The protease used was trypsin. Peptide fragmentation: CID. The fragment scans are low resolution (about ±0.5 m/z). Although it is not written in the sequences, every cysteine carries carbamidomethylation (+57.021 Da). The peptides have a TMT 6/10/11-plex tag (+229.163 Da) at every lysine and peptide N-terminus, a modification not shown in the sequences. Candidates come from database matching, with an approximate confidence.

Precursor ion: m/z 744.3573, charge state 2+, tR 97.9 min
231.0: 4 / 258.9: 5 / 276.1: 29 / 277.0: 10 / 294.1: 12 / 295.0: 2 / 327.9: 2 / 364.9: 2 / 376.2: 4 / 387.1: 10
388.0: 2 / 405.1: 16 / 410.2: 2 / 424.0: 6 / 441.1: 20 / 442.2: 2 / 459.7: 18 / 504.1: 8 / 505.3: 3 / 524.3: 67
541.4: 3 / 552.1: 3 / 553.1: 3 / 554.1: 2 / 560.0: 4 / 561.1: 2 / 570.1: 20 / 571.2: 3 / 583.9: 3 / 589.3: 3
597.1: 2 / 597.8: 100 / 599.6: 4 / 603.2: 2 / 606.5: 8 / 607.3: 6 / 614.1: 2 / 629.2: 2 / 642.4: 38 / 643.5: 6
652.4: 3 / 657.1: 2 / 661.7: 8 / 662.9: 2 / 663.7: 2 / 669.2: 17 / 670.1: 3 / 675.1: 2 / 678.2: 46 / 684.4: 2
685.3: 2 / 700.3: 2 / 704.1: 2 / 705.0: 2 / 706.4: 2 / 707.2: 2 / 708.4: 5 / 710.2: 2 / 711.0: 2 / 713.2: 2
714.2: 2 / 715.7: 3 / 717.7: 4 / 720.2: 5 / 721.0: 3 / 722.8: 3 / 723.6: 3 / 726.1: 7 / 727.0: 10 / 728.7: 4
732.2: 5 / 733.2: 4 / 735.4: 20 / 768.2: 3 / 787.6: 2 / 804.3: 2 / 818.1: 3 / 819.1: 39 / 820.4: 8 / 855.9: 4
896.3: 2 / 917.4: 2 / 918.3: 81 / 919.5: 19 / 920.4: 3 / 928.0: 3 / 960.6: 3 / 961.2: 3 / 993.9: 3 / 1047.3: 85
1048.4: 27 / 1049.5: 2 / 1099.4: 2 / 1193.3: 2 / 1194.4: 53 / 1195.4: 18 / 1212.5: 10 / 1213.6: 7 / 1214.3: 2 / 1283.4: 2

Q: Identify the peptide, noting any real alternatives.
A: DNTCVVEFQF [near certain, 99%]

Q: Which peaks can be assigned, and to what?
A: y2 294.1 | y4 570.1 | y5 669.2 | y6 768.2 | b3 560.0 | b4 720.2 | b5 819.1 | b6 918.3 | b7 1047.3 | b8 1194.4 | y2-H2O 276.1 | y3-NH3 424.0 | y4-H2O 552.1 | y4-NH3 553.1 | y3 or b2-H2O 441.1 | precursor-H2O++ 735.4 | y4 isotope 571.2 | y5 isotope 670.1 | b6 isotope 919.5 | b7 isotope 1048.4 | b8 isotope 1195.4

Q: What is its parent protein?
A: Acetyl-CoA carboxylase 1 (ACACA, Q13085), residues 1173 to 1182.

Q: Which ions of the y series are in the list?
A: y2, y4, y5 and y6.